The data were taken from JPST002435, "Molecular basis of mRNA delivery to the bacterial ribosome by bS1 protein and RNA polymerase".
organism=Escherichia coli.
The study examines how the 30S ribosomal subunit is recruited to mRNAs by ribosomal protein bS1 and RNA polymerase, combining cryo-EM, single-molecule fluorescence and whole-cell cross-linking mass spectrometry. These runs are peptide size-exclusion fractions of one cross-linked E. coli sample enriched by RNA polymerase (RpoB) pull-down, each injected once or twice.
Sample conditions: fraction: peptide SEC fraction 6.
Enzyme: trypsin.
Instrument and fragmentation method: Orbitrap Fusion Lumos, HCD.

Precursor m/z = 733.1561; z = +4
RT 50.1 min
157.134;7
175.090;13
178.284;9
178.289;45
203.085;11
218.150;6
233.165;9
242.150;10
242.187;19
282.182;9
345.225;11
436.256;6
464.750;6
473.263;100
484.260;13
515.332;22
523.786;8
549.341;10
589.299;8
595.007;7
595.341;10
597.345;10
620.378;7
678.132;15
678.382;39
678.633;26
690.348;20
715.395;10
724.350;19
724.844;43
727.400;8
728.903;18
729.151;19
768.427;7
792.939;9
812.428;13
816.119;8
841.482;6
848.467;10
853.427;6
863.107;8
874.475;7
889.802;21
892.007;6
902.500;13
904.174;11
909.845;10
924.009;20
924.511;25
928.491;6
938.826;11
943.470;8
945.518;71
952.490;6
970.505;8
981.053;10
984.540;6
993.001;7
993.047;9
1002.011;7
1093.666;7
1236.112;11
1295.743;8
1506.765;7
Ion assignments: 218.15: y2, 436.26: y4, 549.34: y5, 620.38: y6, 848.47: y8, 945.52: y9, 473.26: y9++, 523.79: y10++, 1506.77: y14, 874.48: y16++, 924.01: y17++, 816.12: y23+++, 909.85: y26+++, 203.09: b2, 484.26: b5, 597.35: b6, 970.51: b10, 1295.74: b13, 993.05: b19++, 928.49: y9-NH3, 464.75: y9-NH3++, 952.49: b10-H2O, 984.54: b19-NH3++, 175.09: a2, 728.90: prec-NH3++++, 242.19: int. IK, 282.18: int. PAL, 729.15: prec-NH3++++ 13C, 924.51: y17++ 13C
Hits:
1) MAPALLTGNTIVIKPSEFTPNNAIAFAK [99%]
PTMs: none; Molecular formula: C134H217N33O38S; Mass error: +5.8 ppm; Matched intensity: 49%; Bonds covered: 15 of 27; Source protein: Lactaldehyde dehydrogenase (aldA, P25553); Order not fixed by the main ion series: M1-A2, P3-L5, T7-T10, P15-F18, A25-F26, A27-K28